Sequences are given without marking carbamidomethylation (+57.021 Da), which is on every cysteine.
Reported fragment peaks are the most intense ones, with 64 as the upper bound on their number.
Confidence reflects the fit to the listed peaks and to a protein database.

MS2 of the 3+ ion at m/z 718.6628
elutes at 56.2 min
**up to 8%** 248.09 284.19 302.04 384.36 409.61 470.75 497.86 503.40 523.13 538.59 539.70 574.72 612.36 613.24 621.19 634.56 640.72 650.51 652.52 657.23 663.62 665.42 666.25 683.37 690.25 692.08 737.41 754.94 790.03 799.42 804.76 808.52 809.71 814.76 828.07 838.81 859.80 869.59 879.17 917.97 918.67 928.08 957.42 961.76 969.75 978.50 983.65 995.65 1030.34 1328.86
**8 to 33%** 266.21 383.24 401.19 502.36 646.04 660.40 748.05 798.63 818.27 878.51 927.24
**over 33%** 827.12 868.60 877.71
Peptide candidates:
* [Formyl]-ATTVTGTPCQDWAAQEPHR (prob. 85%)
Modified residues: formylation on the N-terminus | Theoretical neutral mass: 2152.9596 Da | Intensity explained: 64% | Backbone bonds with an ion: 7 of 18 | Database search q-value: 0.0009 | Protein's organism: Homo sapiens | Residues the ladder does not order: A1-T3, P8-W12, A14-R19
Fragment matches:
* 284.19 = b3-H2O
* 383.24 = b4-H2O
* 384.36 = b4-H2O M+1
* 401.19 = b4
* 502.36 = b5
* 503.40 = b5 M+1
* 646.04 = y17-H2O(3+)
* 660.40 = b7
* 737.41 = y6
* 748.05 = y12(2+)
* 798.63 = y13(2+)
* 808.52 = y7
* 818.27 = y14-H2O(2+) or y14-NH3(2+)
* 827.12 = y14(2+)
* 868.60 = y15-H2O(2+)
* 877.71 = y15(2+)
* 927.24 = y16(2+)

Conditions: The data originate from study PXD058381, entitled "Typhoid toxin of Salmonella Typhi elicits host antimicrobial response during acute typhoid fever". Sample organism: Homo sapiens. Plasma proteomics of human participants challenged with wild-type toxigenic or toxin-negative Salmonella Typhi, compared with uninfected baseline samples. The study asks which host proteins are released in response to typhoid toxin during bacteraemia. Sample details: material: blood plasma, immunodepleted of 14 abundant proteins. The proteins underwent trypsin digestion. Instrument = LTQ Orbitrap Elite; fragmentation = CID. Fragments were measured at unit resolution, so match them within 0.5 m/z.